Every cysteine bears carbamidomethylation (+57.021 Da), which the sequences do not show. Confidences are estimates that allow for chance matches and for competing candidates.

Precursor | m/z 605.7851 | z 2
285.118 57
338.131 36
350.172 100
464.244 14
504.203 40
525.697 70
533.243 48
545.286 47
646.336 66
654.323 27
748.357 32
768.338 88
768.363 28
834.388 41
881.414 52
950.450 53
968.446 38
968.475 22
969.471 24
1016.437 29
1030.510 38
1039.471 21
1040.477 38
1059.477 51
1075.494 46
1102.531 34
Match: GNASLDYDDLK (confidence 0.90)
Modifications: none
Mass error: +3.5 ppm
Intensity explained: 20%
Cleavages seen: 3 of 10
Measured neutral mass: 1209.556 Da
Ion assignments:
y6	768.338
y7 +L	881.414
y8 +S	968.446
y8-H2O	950.450

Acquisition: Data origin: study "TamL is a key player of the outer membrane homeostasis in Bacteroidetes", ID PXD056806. Sample from Flavobacterium johnsoniae. Sample details: medium: CYE medium. Digestion was done with trypsin. The measurements were made on timsTOF Pro.